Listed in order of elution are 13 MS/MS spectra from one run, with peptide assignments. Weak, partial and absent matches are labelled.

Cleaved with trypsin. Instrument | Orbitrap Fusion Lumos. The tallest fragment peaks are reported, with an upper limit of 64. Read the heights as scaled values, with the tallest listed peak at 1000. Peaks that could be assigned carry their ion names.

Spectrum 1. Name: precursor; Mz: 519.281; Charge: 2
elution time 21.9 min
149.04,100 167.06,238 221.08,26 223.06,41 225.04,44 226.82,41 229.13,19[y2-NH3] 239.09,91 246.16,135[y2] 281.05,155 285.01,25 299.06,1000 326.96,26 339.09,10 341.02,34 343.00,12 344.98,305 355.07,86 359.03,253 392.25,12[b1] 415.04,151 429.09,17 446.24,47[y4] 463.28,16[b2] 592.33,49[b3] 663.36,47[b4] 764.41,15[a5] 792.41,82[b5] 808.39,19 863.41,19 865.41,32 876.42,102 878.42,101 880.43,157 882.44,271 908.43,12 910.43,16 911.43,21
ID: [TMTpro]-SAEAEAR
Confidence in the match: probable
Cleavages seen: 5 of 6 | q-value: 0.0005

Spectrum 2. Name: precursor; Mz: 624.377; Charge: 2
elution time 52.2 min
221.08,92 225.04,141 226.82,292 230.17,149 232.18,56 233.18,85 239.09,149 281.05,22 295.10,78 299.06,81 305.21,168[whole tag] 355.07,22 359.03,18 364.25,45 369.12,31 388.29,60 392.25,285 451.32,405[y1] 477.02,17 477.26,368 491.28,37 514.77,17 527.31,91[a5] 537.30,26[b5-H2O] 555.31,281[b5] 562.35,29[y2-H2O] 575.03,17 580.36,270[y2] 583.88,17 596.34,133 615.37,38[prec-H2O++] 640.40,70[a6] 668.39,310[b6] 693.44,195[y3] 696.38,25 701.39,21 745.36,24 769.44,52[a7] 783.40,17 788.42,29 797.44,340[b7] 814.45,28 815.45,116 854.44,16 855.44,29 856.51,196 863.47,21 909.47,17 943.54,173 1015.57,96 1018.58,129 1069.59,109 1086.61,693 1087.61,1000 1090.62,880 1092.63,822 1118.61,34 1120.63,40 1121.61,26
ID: [Acetyl]-SLQIALEK[TMTpro]
Confidence in the match: favoured

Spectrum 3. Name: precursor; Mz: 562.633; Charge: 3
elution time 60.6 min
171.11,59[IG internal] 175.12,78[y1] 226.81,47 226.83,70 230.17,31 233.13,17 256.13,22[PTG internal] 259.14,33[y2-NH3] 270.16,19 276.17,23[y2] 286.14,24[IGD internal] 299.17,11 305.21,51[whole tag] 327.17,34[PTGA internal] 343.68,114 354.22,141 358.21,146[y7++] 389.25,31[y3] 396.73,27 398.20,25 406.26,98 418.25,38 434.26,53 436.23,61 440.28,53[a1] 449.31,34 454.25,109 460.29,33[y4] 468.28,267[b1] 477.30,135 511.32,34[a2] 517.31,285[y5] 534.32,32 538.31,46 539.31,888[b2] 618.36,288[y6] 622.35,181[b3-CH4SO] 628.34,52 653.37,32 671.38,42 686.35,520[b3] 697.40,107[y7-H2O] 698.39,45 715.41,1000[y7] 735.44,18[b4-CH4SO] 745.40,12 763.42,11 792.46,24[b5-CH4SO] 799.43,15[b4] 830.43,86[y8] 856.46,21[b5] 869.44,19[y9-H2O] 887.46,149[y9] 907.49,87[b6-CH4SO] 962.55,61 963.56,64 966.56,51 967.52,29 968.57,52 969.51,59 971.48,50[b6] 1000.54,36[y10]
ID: [TMTpro]-YAM[Oxidation]IGDPTGALTR
Confidence in the match: secure
Cleavages seen: 12 of 12 | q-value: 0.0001

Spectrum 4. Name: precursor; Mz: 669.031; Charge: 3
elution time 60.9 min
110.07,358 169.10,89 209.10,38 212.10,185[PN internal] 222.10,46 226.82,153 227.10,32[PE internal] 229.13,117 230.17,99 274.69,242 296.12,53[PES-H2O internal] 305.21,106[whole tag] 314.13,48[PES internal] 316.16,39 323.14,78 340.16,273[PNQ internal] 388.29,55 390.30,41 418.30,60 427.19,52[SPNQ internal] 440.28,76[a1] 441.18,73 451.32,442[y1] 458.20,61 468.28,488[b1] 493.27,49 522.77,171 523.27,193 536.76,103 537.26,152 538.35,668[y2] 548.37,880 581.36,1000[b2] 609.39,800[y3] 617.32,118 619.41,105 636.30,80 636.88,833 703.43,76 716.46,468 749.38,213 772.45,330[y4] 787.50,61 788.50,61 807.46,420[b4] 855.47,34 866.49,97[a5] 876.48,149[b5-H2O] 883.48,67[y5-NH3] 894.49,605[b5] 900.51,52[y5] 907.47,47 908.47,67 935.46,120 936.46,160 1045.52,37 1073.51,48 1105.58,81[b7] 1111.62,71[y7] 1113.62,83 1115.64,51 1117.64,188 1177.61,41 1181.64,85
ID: [TMTpro]-YLPESPNQYASK[TMTpro]
Confidence in the match: secure
Cleavages seen: 9 of 11 | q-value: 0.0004

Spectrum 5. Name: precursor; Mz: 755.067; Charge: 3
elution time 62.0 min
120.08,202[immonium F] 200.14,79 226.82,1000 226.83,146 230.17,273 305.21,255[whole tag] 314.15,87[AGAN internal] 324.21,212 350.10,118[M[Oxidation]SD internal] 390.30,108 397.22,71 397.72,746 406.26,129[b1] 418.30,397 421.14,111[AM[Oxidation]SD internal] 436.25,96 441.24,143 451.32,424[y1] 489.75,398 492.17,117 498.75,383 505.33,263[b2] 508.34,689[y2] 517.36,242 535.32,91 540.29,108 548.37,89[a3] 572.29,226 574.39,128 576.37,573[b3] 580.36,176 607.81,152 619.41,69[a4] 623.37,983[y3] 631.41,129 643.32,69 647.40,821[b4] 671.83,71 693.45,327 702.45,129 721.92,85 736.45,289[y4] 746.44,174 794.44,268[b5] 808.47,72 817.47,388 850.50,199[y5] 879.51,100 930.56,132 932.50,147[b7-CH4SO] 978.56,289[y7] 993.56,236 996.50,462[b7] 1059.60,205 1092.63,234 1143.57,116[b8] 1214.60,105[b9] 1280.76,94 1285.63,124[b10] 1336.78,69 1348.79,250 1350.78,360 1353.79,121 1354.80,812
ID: [TMTpro]-TVAAM[Oxidation]SDFAAGANIDGK[TMTpro]
Confidence in the match: secure
Cleavages seen: 14 of 16 | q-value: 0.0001
Probably mixed in: [TMTpro]-LVNADIEK[TMTpro], 2+, precursor 755.46. Ions: b2 517.36, y2 580.36, b3 631.41, y3 693.45, b4 702.45, y4 808.47, b5 817.47, y5 879.51, b6 930.56, y6 993.56, b7 1059.60, y7 1092.63

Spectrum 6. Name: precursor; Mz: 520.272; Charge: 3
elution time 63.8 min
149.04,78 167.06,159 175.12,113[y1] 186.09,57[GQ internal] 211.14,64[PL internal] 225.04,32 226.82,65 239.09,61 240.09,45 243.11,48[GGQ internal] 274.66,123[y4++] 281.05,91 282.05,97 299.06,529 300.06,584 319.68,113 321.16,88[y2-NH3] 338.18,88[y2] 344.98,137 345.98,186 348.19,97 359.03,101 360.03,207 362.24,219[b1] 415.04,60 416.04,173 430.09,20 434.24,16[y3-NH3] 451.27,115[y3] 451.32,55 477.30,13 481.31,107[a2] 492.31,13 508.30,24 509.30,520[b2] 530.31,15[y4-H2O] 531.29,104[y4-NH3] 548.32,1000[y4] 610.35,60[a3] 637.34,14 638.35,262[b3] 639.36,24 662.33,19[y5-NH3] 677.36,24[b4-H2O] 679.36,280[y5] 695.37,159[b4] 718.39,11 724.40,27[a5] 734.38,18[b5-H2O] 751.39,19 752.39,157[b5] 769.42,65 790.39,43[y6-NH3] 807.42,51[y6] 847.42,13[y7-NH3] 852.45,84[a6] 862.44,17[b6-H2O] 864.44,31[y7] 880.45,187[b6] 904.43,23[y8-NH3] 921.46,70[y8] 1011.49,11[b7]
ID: [TMTpro]-GFEGGQMPLYR
Confidence in the match: secure
Cleavages seen: 10 of 10 | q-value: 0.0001

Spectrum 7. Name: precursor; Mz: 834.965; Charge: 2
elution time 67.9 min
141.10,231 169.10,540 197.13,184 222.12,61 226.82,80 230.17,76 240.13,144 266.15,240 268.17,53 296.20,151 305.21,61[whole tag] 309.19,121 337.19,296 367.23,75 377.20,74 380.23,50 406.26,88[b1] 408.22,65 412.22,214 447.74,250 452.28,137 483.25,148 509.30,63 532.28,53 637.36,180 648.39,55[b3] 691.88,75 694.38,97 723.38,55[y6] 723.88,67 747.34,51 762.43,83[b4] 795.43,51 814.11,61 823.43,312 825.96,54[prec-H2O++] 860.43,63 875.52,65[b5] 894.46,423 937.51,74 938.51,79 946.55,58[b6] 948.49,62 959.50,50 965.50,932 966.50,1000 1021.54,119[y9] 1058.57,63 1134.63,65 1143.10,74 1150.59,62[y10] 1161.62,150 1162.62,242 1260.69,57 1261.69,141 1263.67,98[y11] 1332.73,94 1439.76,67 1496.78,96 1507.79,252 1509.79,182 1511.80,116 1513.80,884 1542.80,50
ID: [TMTpro]-TLENLASQGYIR
Confidence in the match: probable
Cleavages seen: 6 of 11 | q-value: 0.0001
Probably mixed in: [TMTpro]-K[TMTpro]GEM[Oxidation]NFDVVIASPDAMR, 3+, precursor 835.44. Ions: y3 377.20, y7 747.34, y8 860.43, y9 959.50, y10 1058.57

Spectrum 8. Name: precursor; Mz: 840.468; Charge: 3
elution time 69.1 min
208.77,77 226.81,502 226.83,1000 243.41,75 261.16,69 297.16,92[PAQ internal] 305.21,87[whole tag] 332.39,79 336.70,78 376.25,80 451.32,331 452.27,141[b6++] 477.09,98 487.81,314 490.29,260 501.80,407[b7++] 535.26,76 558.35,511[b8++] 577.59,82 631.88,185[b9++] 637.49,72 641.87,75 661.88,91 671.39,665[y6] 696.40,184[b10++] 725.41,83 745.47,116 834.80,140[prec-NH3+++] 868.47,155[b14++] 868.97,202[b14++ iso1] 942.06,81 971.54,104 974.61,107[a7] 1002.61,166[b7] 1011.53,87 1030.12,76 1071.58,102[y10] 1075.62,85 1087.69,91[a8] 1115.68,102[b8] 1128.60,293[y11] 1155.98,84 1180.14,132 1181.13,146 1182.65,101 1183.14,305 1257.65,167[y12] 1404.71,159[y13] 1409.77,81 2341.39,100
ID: [TMTpro]-RVAGQSVIFEGTEGLPAQISR
Confidence in the match: probable
Cleavages seen: 8 of 20 | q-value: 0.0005

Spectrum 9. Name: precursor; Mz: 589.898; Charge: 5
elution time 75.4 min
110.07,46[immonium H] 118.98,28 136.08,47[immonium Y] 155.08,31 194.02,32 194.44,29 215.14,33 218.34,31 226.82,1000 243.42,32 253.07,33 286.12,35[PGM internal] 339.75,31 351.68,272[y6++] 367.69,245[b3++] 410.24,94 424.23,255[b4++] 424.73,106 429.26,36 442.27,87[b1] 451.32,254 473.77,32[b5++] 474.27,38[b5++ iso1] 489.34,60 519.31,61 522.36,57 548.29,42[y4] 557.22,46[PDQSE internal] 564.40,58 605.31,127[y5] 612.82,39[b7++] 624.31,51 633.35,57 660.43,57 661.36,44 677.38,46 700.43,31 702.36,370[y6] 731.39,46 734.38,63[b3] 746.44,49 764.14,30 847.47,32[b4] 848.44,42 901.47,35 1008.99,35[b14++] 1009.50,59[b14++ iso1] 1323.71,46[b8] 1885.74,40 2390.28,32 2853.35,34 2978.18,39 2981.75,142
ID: [TMTpro]-HYEIVFMVHPDQSEQVPGMIER
Confidence in the match: probable
Cleavages seen: 10 of 21 | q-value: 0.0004

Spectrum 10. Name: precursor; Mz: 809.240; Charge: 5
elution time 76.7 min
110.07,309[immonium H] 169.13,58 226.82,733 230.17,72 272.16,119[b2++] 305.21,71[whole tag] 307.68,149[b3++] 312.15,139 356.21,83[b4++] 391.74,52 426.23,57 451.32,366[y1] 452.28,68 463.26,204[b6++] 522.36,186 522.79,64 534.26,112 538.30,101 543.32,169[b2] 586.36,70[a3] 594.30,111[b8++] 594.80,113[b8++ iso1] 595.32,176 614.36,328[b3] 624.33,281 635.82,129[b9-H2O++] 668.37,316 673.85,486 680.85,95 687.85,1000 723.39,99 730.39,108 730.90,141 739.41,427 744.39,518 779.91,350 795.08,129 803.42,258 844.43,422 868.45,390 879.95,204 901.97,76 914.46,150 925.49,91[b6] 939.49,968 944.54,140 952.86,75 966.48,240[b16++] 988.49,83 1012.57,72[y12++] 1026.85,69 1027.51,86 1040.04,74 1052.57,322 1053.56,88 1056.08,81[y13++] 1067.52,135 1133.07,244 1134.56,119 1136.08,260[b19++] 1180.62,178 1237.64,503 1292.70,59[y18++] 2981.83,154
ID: [TMTpro]-THAPVDFDTAVASTITSHDAGYINK[TMTpro]QLEK[TMTpro]
Confidence in the match: probable
Cleavages seen: 10 of 28 | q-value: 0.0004

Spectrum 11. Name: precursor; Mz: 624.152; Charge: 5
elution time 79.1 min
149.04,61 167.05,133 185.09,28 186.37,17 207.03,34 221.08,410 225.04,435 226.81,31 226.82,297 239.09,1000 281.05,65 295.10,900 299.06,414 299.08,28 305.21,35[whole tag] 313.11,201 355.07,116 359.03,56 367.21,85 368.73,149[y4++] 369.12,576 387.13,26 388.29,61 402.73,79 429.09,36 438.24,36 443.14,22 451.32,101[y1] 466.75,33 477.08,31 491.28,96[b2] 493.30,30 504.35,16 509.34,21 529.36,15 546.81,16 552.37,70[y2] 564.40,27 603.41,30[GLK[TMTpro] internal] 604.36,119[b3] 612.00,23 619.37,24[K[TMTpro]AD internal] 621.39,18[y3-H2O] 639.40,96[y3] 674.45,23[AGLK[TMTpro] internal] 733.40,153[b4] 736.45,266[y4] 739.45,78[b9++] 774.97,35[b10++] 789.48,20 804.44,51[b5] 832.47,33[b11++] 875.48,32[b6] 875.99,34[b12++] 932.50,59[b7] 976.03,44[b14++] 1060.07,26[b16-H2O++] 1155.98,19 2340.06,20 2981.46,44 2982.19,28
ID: [TMTpro]-DALEAAGLK[TMTpro]ADSAEVSMIPSTK[TMTpro]
Confidence in the match: secure
Cleavages seen: 15 of 21 | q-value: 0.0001

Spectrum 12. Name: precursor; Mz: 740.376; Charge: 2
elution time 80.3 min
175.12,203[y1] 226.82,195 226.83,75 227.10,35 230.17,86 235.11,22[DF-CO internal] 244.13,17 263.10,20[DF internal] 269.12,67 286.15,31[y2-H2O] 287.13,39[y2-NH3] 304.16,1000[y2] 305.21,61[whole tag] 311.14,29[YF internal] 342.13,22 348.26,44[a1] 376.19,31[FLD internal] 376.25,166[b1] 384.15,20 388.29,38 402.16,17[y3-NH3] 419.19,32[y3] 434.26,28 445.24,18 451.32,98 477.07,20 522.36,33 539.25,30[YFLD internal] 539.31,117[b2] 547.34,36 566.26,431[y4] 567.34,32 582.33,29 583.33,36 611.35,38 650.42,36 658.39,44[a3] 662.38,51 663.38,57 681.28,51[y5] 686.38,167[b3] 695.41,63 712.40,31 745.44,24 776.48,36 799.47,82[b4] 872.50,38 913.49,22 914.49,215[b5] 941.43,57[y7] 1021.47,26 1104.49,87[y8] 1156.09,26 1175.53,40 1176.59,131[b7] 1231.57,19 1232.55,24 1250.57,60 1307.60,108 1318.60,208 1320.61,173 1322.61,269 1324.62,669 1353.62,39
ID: [TMTpro]-AYFLDFDER
Confidence in the match: secure
Cleavages seen: 8 of 8 | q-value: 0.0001

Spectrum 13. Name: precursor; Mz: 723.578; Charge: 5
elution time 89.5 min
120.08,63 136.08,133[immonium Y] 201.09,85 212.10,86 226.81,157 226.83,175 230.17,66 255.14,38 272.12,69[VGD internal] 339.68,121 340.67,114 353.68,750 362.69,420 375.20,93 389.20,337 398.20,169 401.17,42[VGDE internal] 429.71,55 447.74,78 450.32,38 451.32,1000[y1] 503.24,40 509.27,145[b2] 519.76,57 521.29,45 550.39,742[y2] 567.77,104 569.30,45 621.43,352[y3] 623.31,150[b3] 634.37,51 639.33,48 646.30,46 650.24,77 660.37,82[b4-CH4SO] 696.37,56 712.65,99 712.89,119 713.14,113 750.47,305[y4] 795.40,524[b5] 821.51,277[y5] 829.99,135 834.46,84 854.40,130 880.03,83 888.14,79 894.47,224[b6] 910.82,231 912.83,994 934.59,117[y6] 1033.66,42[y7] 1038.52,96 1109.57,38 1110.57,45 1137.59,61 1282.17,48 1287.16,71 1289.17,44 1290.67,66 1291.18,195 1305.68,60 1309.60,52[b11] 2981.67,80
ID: [TMTpro]-GM[Oxidation]NTAVGDEGGYAPNLGSNAEALAVIAEAVK[TMTpro]
Confidence in the match: probable
Cleavages seen: 12 of 30 | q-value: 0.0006